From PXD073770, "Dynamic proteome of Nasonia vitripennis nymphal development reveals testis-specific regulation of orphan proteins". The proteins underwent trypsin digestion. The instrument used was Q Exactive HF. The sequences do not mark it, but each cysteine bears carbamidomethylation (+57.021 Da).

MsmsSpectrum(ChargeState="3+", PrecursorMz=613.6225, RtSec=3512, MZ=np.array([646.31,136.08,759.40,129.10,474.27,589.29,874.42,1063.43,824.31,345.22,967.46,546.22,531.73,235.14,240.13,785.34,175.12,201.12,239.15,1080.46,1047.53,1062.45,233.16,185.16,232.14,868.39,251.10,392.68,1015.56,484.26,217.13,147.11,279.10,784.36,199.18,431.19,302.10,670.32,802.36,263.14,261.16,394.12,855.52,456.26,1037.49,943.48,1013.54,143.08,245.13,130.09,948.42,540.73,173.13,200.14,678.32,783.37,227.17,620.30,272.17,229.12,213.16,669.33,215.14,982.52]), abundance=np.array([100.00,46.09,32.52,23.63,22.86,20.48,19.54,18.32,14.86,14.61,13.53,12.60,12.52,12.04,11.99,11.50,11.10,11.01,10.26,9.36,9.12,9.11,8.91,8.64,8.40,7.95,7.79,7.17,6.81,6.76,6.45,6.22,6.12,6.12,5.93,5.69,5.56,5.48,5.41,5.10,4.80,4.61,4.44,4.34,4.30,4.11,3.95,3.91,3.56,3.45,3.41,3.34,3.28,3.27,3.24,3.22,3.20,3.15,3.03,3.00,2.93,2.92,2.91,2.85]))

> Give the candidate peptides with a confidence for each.
QKPFGEDYDLGDELGR
Reliability: high

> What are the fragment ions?
646.31 -> y6 | 136.08 -> Y immonium | 759.40 -> y7 | 474.27 -> y4 | 589.29 -> y5 | 874.42 -> y8 | 1063.43 -> b9-NH3 | 345.22 -> y3 | 546.22 -> int(PFGED) | 531.73 -> b9-H2O²⁺ | 240.13 -> b2-NH3 | 785.34 -> b7-NH3 | 175.12 -> y1 | 201.12 -> int(DL-CO) | 239.15 -> b2-H2O | 1080.46 -> b9 | 1062.45 -> b9-H2O | 232.14 -> y2 | 251.10 -> int(DY-CO) | 392.68 -> b7-H2O²⁺ | 484.26 -> b4-NH3 | 217.13 -> int(PF-CO) | 279.10 -> int(DY) | 784.36 -> b7-H2O | 431.19 -> int(PFGE) | 302.10 -> int(GED) | 670.32 -> b6-NH3 | 802.36 -> b7 | 394.12 -> int(DYD) | 456.26 -> y4-H2O | 1037.49 -> y9 | 245.13 -> int(PF) | 540.73 -> b9²⁺ | 229.12 -> int(DL) | 669.33 -> b6-H2O

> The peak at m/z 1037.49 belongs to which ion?
Assignment for m/z 1037.49: y9, i.e. the last 9 residues (YDLGDELGR), charge 1+.

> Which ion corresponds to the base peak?
m/z 646.31, ion y6, the last 6 residues (GDELGR), charge 1+.

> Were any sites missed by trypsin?
Zero.